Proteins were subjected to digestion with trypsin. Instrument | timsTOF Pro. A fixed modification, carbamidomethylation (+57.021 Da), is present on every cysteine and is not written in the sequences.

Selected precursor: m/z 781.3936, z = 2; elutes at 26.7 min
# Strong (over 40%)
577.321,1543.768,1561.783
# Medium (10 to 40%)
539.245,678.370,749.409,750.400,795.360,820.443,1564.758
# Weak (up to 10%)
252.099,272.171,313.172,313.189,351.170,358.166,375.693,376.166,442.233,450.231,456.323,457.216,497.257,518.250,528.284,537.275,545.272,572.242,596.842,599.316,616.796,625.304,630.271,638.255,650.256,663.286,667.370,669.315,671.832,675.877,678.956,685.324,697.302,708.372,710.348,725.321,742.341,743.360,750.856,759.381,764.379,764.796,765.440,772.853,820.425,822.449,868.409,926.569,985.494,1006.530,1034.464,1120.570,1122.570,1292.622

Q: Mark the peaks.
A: 1561.783 is parent; 577.321 is y5; 749.409 is y7; 820.443 is y8; 678.370 is y6; 539.245 is b5-NH3; 725.321 is b6-NH3; 1006.530 is y9; 1120.570 is y10; 442.233 is b4; 742.341 is b6; 272.171 is y2; 708.372 is y13-H2O++; 313.189 is b3; 685.324 is b13-H2O++; 625.304 is y11++; 616.796 is y11-NH3++

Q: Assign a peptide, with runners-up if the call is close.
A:
  QALENWAATPHAPR (confidence 99%)

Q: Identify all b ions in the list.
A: b3, b4 and b6.

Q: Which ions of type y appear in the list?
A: y2, y5, y6, y7, y8, y9, y10 and y11.

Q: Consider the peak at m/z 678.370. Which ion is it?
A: m/z 678.370 corresponds to y6, i.e. the last 6 residues (TPHAPR), charge 1+.

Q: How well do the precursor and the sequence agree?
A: Expected m/z 781.3971; deviation -4.5 ppm.